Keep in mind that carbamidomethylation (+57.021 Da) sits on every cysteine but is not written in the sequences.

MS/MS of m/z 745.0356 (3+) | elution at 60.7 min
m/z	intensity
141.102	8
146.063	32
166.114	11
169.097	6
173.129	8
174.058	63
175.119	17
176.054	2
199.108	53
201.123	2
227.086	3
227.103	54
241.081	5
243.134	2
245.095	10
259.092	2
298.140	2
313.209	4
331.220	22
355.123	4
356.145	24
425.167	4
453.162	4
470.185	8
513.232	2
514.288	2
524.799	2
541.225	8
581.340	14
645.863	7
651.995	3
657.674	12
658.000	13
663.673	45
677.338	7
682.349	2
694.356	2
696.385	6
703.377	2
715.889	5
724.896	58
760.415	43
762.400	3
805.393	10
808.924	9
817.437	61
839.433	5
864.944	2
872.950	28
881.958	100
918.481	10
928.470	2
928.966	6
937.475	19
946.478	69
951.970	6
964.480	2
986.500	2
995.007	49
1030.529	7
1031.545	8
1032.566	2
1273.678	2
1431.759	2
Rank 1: [Acetyl]-MAPEENAGTELLLQSFERR
Confidence: confident, 99%
Calculated monoisotopic mass: 2232.0845 Da
Matched intensity: 90%
Cleavages seen: 14 of 18
Precursor neutral mass: 2232.085 Da
Peak labels: 175.119 [y_1], 331.220 [y_2], 166.114 [y_2++], 694.356 [y_5], 524.799 [y_8++], 581.340 [y_9++], 645.863 [y_10++], 696.385 [y_11++], 724.896 [y_12++], 760.415 [y_13++], 817.437 [y_14++], 881.958 [y_15++], 946.478 [y_16++], 995.007 [y_17++], 663.673 [y_17+++], 1030.529 [y_18++], 174.058 [b_1], 245.095 [b_2], 313.209 [y_2-H2O], 677.338 [y_5-NH3], 805.393 [y_6-NH3], 918.481 [y_7-NH3], 1273.678 [y_10-NH3], 1431.759 [y_12-NH3], 715.889 [y_12-H2O++], 808.924 [y_14-NH3++], 872.950 [y_15-H2O++], 937.475 [y_16-H2O++], 986.500 [y_17-NH3++], 227.086 [b_2-H2O], 146.063 [a_1], 141.102 [AP-CO internal], 169.097 [AP internal], 199.108 [PE-CO internal], 227.103 [PE internal], 241.081 [EE-H2O internal], 243.134 [EL internal], 259.092 [EE internal], 298.140 [APE internal], 356.145 [PEE internal], 470.185 [PEEN internal], 541.225 [PEENA internal]

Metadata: Material from Homo sapiens was analysed. Cleavage enzyme: trypsin. MS/MS fragmentation: HCD.